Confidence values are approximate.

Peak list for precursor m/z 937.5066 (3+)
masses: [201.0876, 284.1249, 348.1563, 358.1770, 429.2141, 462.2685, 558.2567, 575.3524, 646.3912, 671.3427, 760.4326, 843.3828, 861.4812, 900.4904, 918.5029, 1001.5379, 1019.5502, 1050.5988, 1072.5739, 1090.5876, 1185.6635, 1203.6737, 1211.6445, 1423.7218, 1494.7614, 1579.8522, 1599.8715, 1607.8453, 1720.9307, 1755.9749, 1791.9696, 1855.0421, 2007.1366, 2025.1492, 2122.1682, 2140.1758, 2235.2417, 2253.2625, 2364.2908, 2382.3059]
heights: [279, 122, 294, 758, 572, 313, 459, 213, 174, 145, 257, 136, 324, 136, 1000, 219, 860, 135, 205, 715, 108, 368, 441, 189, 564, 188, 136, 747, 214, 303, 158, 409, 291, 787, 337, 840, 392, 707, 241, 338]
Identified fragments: y4+ at 462.2685, y5+ at 575.3524, y6+ at 646.3912, y7+ at 760.4326, y8+ at 861.4812, y9+ at 918.5029, y10+ at 1019.5502, y11+ at 1090.5876, y12+ at 1203.6737, y16+ at 1599.8715, y17+ at 1755.9749, y18+ at 1855.0421, y20+ at 2025.1492, y21+ at 2140.1758, y22+ at 2253.2625, y23+ at 2382.3059, b3+ at 358.1770, b4+ at 429.2141, b5+ at 558.2567, b6+ at 671.3427, b8+ at 843.3828, b11+ at 1211.6445, b13+ at 1423.7218, b14+ at 1494.7614, b15+ at 1607.8453, b16+ at 1720.9307, b17+ at 1791.9696, y9-H2O+ at 900.4904, y10-H2O+ at 1001.5379, y11-H2O+ at 1072.5739, y12-H2O+ at 1185.6635, y20-H2O+ at 2007.1366, y21-H2O+ at 2122.1682, y22-H2O+ at 2235.2417, y23-H2O+ at 2364.2908, a15+ at 1579.8522, internal AE at 201.0876, internal PDA at 284.1249, internal FAE at 348.1563
Candidates, best first: {"[Gln->pyro-Glu]-QVFAELDGIVRPDAILATGTNALSVTR": "99%"}
Mods: cyclisation to pyroglutamate on the N-terminus | Molecular formula: C124H204N34O40 | Mass error: +0.2 ppm | Share of listed intensity explained: 99% | Protein match: 3-hydroxybutyryl-CoA dehydrogenase (mmgB1, A0ABY3YV66) | Residues: 128-154 | Organism: Streptomyces rimosus | Neutral mass: 2809.498 Da

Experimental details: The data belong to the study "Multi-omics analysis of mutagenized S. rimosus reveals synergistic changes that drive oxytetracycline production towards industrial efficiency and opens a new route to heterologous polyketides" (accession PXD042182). The sample is from Streptomyces rimosus subsp. rimosus. The sample: material: cells. For digestion, trypsin was used. Mass spectrometer used: Q Exactive HF. Fragment peaks have been charge-reduced to 1+ wherever their charge could be determined.